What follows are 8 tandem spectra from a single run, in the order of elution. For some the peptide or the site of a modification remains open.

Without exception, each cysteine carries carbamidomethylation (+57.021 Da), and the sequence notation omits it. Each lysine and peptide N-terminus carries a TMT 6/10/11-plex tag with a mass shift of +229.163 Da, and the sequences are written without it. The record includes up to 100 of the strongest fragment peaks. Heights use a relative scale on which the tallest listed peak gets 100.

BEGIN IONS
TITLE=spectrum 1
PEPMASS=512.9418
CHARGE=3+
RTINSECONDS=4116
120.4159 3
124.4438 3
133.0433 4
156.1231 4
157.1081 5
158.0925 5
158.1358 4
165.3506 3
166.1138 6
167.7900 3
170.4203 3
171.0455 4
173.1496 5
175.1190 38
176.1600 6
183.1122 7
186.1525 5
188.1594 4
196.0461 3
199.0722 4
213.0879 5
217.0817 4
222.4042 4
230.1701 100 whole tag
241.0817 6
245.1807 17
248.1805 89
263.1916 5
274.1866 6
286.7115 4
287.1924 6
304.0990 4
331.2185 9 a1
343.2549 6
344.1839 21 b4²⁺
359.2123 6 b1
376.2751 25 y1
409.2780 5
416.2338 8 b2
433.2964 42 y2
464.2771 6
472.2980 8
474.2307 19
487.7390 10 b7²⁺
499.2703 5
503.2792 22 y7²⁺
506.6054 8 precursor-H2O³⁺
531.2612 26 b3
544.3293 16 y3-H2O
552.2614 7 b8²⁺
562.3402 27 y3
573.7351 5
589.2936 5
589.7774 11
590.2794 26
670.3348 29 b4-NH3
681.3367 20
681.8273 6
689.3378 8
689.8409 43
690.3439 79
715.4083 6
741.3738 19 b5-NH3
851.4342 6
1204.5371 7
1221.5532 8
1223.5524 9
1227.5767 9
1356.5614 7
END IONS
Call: EGDRASEEGK at M+1
Match confidence: 99%

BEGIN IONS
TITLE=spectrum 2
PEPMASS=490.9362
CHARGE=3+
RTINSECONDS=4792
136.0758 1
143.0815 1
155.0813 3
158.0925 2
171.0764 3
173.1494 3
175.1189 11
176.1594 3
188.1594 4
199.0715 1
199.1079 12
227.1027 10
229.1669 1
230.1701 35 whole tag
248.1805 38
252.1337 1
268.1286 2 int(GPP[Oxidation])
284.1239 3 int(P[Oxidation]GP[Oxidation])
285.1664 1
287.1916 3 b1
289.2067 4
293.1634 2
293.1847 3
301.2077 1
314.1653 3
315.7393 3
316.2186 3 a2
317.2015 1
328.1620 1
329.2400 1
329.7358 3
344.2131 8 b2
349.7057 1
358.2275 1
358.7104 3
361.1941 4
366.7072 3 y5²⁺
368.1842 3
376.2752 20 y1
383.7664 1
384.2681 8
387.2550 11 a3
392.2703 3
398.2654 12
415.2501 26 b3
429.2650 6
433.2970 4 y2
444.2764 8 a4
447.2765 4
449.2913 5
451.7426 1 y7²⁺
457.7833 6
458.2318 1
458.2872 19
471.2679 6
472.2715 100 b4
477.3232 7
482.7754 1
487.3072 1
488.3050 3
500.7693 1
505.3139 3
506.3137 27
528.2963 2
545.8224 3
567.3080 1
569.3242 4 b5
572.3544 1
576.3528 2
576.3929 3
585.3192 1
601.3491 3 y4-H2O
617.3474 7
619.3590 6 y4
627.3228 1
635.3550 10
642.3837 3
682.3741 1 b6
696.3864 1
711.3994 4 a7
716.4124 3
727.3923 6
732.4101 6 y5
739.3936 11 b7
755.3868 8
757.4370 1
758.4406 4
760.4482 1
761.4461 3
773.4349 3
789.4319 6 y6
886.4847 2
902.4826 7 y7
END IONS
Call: GGAGPP[Oxidation]GP[Oxidation]EGGK
Match confidence: 70%
Other contenders: something unlisted [30%]

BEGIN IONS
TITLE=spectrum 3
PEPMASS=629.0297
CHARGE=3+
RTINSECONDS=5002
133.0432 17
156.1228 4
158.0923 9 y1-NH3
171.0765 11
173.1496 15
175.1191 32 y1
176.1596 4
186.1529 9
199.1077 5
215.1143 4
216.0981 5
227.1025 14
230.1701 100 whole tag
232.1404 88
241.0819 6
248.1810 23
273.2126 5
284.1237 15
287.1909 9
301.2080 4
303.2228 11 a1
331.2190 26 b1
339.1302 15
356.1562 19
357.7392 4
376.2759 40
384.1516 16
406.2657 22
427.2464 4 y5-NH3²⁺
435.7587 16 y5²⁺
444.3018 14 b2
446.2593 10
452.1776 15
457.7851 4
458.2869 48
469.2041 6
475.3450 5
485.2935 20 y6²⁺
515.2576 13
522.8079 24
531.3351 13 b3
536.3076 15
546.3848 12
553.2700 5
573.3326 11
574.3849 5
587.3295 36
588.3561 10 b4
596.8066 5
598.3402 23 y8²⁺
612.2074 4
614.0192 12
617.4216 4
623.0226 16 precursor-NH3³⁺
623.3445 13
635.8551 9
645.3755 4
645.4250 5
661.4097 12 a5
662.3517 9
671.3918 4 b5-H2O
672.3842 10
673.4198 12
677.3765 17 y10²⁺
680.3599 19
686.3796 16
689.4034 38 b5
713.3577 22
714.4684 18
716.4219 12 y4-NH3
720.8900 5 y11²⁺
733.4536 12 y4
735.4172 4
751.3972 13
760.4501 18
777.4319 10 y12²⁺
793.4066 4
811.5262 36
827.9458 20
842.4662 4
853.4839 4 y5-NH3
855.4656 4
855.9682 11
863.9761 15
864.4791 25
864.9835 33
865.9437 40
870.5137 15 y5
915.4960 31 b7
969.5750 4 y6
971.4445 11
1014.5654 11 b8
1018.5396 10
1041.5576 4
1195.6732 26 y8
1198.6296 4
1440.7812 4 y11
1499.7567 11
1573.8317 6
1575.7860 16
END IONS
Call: TLSGTPEVHSNKR at M+1
Match confidence: 99%

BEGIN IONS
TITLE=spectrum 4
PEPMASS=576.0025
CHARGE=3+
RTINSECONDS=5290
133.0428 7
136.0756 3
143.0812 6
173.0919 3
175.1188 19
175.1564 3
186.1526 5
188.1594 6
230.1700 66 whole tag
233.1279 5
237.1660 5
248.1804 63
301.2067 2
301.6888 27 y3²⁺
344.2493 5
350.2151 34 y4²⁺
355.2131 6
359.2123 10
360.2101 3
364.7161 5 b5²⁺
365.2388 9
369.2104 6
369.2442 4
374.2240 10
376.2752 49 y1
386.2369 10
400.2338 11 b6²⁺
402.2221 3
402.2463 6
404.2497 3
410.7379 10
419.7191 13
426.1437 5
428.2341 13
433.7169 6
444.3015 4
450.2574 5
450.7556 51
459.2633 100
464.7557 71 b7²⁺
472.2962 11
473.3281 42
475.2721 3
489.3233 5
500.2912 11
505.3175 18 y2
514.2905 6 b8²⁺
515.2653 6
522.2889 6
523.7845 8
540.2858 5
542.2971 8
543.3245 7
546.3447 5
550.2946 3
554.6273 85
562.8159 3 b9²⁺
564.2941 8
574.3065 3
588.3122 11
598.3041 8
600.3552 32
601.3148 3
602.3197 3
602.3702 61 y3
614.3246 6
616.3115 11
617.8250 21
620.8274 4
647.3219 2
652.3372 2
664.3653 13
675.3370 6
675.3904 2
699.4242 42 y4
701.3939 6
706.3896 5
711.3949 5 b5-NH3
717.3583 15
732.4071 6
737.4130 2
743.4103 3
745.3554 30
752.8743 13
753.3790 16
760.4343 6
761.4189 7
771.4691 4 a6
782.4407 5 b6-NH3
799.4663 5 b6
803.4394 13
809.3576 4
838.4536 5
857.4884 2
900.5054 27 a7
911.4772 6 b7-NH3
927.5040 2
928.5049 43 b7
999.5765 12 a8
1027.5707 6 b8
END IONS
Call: RP[Oxidation]GTAAEVPPEK
Match confidence: 70%
Other contenders: something unlisted [30%]

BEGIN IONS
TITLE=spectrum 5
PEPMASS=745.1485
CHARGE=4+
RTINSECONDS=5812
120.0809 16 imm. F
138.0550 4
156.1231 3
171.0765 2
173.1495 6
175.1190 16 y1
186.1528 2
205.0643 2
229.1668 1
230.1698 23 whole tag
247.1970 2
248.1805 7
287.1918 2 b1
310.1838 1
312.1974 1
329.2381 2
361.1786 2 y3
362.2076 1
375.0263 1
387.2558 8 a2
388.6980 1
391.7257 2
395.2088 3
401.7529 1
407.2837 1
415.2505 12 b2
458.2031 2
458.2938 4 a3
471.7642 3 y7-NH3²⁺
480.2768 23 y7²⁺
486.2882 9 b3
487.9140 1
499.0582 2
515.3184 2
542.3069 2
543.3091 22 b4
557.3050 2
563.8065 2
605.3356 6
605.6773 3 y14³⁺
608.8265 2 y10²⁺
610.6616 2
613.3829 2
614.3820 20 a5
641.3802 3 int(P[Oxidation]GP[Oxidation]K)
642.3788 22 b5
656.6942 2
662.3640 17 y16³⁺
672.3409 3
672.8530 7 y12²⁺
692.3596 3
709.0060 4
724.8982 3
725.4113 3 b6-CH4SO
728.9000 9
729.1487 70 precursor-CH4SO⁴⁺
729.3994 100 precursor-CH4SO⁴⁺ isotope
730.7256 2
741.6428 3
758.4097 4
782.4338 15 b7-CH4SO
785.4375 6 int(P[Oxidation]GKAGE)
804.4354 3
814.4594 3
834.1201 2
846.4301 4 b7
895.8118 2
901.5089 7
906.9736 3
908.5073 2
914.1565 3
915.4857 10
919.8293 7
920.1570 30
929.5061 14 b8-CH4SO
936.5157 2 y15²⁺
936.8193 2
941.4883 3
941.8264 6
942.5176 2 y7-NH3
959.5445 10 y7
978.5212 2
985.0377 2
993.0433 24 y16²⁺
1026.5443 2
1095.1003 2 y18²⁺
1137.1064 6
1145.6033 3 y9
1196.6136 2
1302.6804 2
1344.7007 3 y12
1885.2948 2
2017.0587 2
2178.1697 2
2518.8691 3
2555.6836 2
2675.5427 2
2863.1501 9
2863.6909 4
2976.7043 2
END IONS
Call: GQAGVM[Oxidation]GFP[Oxidation]GP[Oxidation]KGAAGEP[Oxidation]GKAGER
Match confidence: 75%
Other contenders: something unlisted [25%]

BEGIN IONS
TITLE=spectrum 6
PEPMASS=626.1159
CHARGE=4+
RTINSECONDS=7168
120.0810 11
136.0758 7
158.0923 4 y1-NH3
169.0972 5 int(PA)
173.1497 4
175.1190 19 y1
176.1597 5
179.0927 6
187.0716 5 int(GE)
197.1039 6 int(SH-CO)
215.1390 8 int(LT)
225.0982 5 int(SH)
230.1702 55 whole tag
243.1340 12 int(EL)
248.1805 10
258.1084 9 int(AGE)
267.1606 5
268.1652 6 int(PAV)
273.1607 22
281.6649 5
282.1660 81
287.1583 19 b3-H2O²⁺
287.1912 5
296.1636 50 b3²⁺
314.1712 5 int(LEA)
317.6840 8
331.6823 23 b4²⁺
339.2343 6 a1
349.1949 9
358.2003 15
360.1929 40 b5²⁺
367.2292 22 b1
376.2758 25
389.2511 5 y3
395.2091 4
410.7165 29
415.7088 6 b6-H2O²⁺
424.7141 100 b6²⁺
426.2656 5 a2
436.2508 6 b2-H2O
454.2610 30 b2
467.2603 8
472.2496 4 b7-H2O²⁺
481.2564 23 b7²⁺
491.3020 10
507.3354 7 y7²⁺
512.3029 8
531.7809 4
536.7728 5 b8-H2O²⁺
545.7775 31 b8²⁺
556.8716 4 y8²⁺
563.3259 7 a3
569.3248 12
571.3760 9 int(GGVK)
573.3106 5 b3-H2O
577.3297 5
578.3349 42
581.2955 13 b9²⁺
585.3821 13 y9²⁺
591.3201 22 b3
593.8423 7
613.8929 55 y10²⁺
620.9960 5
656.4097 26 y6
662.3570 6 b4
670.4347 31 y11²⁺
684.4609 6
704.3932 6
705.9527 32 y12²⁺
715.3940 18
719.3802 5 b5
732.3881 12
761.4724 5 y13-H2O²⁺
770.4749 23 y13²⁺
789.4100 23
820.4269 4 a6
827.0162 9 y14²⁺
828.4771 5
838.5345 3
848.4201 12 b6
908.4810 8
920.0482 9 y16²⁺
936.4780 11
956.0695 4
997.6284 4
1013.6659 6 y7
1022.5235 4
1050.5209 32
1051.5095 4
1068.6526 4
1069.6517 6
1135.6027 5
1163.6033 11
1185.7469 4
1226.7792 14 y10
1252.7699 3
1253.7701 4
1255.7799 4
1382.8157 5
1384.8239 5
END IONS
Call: HSHAGELEALGGVKPAVLTR at M+1
Match confidence: 99%

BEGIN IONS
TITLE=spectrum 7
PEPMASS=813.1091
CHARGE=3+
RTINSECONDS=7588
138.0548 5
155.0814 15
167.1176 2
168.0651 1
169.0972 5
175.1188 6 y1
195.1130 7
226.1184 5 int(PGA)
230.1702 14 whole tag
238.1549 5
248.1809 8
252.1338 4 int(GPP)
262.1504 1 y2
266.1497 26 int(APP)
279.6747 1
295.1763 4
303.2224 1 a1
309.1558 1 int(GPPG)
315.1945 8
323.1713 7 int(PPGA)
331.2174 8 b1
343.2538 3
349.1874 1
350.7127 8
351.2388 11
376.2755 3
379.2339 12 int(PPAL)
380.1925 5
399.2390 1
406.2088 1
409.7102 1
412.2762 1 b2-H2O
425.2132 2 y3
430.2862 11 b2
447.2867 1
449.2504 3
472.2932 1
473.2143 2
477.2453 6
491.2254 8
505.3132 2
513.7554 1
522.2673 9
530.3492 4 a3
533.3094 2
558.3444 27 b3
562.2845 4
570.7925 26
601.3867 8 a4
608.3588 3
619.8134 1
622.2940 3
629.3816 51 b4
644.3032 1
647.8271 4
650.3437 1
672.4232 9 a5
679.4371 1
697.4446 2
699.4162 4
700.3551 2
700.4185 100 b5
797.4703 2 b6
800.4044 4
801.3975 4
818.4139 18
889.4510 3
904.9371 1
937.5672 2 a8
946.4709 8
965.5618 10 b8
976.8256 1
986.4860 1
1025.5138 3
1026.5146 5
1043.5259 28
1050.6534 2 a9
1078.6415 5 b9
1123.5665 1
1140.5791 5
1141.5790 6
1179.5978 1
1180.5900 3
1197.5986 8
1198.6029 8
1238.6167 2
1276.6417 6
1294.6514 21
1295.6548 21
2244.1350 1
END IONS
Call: TVQAAPPALP[Oxidation]GPPGAPVNMYSR at M+1
Match confidence: 30%
Other contenders: TVQAAPPALPGPP[Oxidation]GAPVNMYSR at M+1 [30%]; TVQAAPPALPGPPGAPVNM[Oxidation]YSR at M+1 [25%]; something unlisted [15%]
Too few site-determining ions to place the modification firmly.

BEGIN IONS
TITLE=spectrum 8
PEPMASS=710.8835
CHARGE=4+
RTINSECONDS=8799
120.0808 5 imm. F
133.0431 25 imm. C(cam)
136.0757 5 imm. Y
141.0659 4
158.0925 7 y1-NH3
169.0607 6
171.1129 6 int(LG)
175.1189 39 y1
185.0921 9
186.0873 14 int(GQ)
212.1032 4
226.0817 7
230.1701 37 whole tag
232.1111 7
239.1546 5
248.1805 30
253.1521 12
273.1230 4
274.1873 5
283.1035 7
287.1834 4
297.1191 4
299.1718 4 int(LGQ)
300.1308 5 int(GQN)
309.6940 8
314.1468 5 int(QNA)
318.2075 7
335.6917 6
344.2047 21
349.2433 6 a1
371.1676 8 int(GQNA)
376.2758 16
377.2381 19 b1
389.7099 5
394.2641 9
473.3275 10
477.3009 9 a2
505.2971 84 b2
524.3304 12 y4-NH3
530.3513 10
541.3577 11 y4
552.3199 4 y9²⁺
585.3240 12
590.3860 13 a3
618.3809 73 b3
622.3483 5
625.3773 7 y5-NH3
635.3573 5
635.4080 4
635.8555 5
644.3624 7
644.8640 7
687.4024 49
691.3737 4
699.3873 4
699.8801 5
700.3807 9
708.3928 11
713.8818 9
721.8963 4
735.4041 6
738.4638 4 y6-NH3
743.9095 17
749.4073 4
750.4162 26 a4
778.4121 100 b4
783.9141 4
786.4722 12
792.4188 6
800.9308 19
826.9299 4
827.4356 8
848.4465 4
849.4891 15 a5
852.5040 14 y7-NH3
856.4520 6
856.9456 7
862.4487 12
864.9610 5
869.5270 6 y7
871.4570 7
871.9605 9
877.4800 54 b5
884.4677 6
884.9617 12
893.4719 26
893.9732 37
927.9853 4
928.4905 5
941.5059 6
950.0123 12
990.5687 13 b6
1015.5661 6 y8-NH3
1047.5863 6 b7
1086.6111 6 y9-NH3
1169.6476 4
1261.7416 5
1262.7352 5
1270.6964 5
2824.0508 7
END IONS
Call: FQLCVLGQNAQTM[Oxidation]AYNITPLRR at M+1
Match confidence: 85%
Other contenders: something unlisted [15%]

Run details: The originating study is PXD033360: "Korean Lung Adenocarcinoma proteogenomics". The sample was sourced from Homo sapiens. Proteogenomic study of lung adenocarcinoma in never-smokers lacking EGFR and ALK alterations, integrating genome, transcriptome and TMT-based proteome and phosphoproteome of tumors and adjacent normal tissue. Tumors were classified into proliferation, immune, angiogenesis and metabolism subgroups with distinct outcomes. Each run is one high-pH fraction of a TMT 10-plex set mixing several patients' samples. Recorded for this sample: material: lung tissue; clinical group: never-smoker lung adenocarcinoma without EGFR or ALK alteration; extract: tryptic peptides, high-pH reversed-phase fraction, global proteome; fraction: 1. enzyme=trypsin. Note that the data were acquired on Q Exactive with HCD fragmentation.